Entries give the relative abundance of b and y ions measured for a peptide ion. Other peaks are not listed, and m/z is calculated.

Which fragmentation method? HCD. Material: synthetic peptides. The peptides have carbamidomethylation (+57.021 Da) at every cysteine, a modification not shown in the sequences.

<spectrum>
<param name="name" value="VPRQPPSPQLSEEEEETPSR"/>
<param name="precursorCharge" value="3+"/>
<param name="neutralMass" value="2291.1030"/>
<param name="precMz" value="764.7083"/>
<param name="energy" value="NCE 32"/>
<moz>762.4257 1192.4965 359.2037 976.4218 847.3792 494.2722 481.2881 718.3366 765.8495 460.2514 550.8142 1105.4644 589.2940 987.5370 1305.5804 906.4183 594.3302 1100.6211 353.2296 723.3728 381.7165 430.2429 658.8515 787.8941 175.1190 289.6741 578.3409 852.4154 1097.0245 1048.4982 1187.6531 1433.6390 197.1284 241.1477 553.2358 1530.6918 262.1510 338.2005</moz>
<i>1.00 0.99 0.65 0.64 0.63 0.60 0.52 0.51 0.47 0.46 0.42 0.41 0.39 0.39 0.34 0.20 0.18 0.17 0.14 0.13 0.12 0.12 0.12 0.09 0.07 0.07 0.07 0.07 0.07 0.06 0.05 0.05 0.03 0.02 0.02 0.02 0.01 0.01</i>
<ann>"b_7" "y_10" "y_3" "y_8" "y_7" "b_9 2+" "b_4" "y_6" "y_13 2+" "y_4" "b_10 2+" "y_9" "y_5" "b_9" "y_11" "y_16 2+" "b_11 2+" "b_10" "b_3" "b_13 2+" "b_7 2+" "b_8 2+" "b_12 2+" "b_14 2+" "y_1" "b_5 2+" "b_5" "b_15 2+" "y_19 2+" "y_18 2+" "b_11" "y_12" "b_2" "b_4 2+" "y_9 2+" "y_13" "y_2" "b_6 2+"</ann>
</spectrum>

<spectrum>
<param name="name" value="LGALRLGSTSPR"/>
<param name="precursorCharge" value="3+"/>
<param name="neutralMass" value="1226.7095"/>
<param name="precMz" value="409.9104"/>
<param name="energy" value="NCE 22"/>
<moz>557.8200 529.3093 493.7907 171.1128 437.2487</moz>
<i>1.00 0.26 0.07 0.05 0.02</i>
<ann>"y_11 2+" "y_10 2+" "y_9 2+" "b_2" "y_8 2+"</ann>
</spectrum>

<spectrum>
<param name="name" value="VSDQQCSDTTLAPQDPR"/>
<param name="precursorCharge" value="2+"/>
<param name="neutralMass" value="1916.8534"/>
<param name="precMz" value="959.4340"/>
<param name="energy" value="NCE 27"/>
<moz>612.3100 272.1717 683.3471 1360.6162 1200.5854 1306.5580 796.4312 897.4789 558.2518 998.5266 1113.5535 1235.5209 430.1932 1488.6747 387.1987 718.2825 920.3414 1021.3891 515.2573 1122.4368 175.1190 187.1077</moz>
<i>1.00 0.54 0.37 0.15 0.12 0.12 0.09 0.08 0.06 0.06 0.05 0.05 0.04 0.04 0.03 0.03 0.03 0.03 0.02 0.02 0.01 0.01</i>
<ann>"y_5" "y_2" "y_6" "y_12" "y_11" "b_12" "y_7" "y_8" "b_5" "y_9" "y_10" "b_11" "b_4" "y_13" "y_3" "b_6" "b_8" "b_9" "y_4" "b_10" "y_1" "b_2"</ann>
</spectrum>

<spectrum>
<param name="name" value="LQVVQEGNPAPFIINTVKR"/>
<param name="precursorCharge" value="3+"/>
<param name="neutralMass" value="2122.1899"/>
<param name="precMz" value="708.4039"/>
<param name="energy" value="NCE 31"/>
<moz>1087.6622 242.1499 341.2183 544.3348 1255.7521 628.3797 842.4625 891.9967 941.5309 730.4570 868.4523 778.4332 617.3729 713.9119 843.5411 175.1190 440.2867 990.6095 697.3879 1158.6993 303.2139 568.3453 754.4094 1036.5422 1426.8165 309.1901 503.3300 579.8533 685.4012 1369.7950 1555.8591 402.2823 422.2742</moz>
<i>1.00 0.92 0.38 0.36 0.35 0.21 0.20 0.20 0.19 0.17 0.16 0.14 0.10 0.10 0.09 0.08 0.07 0.06 0.05 0.05 0.03 0.03 0.03 0.03 0.03 0.02 0.02 0.02 0.02 0.02 0.02 0.01 0.01</i>
<ann>"y_9" "b_2" "b_3" "y_9 2+" "y_11" "y_11 2+" "y_15 2+" "y_16 2+" "y_17 2+" "y_6" "b_8" "y_14 2+" "y_5" "y_13 2+" "y_7" "y_1" "b_4" "y_8" "b_6" "y_10" "y_2" "b_5" "b_7" "b_10" "y_13" "y_5 2+" "y_4" "y_10 2+" "y_12 2+" "y_12" "y_14" "y_3" "y_7 2+"</ann>
</spectrum>

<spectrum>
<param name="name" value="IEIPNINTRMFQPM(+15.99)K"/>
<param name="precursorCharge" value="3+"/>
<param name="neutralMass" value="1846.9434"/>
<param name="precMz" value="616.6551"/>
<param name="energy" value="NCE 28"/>
<moz>746.8736 243.1339 803.4156 391.2010 867.9370 356.2180 698.3472 641.3257</moz>
<i>1.00 0.57 0.33 0.10 0.10 0.05 0.04 0.01</i>
<ann>"y_12 2+" "b_2" "y_13 2+" "y_3" "y_14 2+" "b_3" "y_11 2+" "y_10 2+"</ann>
</spectrum>

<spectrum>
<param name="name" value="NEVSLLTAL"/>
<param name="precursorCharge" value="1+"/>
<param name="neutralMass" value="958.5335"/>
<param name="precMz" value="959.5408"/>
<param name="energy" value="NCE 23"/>
<moz>656.3614 757.4091 828.4462 543.2773 343.1612 430.1932 617.3868 244.0928 530.3548 417.2708 716.4553 304.1867</moz>
<i>1.00 0.84 0.62 0.43 0.29 0.16 0.14 0.13 0.12 0.07 0.07 0.05</i>
<ann>"b_6" "b_7" "b_8" "b_5" "b_3" "b_4" "y_6" "b_2" "y_5" "y_4" "y_7" "y_3"</ann>
</spectrum>

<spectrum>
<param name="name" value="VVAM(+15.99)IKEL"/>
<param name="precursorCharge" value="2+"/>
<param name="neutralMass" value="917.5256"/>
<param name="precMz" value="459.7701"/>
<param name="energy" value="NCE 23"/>
<moz>720.3961 199.1441 360.7017 819.4645 649.3589 132.1019 502.3235 410.2359 389.2395 270.1812 394.2227 417.2166 530.3007 261.1445 658.3956</moz>
<i>1.00 0.38 0.15 0.14 0.10 0.09 0.09 0.07 0.06 0.04 0.03 0.03 0.03 0.02 0.02</i>
<ann>"y_6" "b_2" "y_6 2+" "y_7" "y_5" "y_1" "y_4" "y_7 2+" "y_3" "b_3" "b_7 2+" "b_4" "b_5" "y_2" "b_6"</ann>
</spectrum>